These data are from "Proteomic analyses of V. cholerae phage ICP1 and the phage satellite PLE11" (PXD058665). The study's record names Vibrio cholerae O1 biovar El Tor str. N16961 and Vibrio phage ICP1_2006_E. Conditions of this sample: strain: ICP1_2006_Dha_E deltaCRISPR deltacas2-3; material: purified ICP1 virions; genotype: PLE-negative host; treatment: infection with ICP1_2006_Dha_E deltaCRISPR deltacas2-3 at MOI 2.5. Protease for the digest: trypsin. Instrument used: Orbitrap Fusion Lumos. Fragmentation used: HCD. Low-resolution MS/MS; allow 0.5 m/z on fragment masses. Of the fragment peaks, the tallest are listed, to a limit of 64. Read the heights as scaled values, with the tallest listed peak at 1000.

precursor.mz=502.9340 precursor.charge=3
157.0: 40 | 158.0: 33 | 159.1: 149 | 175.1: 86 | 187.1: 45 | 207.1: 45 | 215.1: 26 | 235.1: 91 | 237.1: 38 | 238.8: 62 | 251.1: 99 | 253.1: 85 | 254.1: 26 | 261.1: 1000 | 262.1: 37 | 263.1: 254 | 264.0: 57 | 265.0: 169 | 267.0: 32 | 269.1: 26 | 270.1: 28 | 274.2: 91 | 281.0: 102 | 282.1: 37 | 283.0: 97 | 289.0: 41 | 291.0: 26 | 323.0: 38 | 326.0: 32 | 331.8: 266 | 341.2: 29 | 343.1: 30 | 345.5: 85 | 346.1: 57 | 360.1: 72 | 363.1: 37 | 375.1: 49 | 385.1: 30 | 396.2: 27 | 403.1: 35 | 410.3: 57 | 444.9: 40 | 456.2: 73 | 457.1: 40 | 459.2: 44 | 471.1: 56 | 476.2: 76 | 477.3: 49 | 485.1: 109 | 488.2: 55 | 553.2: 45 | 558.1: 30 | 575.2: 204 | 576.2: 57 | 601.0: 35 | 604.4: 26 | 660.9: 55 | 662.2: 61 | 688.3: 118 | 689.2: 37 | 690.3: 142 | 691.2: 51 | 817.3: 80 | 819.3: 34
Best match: DALRPHELSQGQR (prob. 0.99)
Mods: none; Molecular formula: C62H103N23O21; Precursor mass error: +6.8 ppm; Share of listed intensity explained: 28%; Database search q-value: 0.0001; Protein: Uncharacterized protein ORF127 (ORF127, F1D1F0); Protein positions: 48-60
Fragment ions: 175.1 is y(1) +R, 360.1 is y(3) +GQ, 488.2 is y(4) +Q, 575.2 is y(5) +S, 688.3 is y(6) +L, 817.3 is y(7) +E, 187.1 is b(2) +DA, 456.2 is b(4) +LR, 553.2 is b(5) +P, 690.3 is b(6) +H, 819.3 is b(7) +E, 157.0 is y(1)-H2O, 343.1 is y(3)-NH3, 471.1 is y(4)-NH3, 283.0 is b(3)-NH3, 159.1 is a(2), 576.2 is y(5) M+1, 689.2 is y(6) M+1, 691.2 is b(6) M+1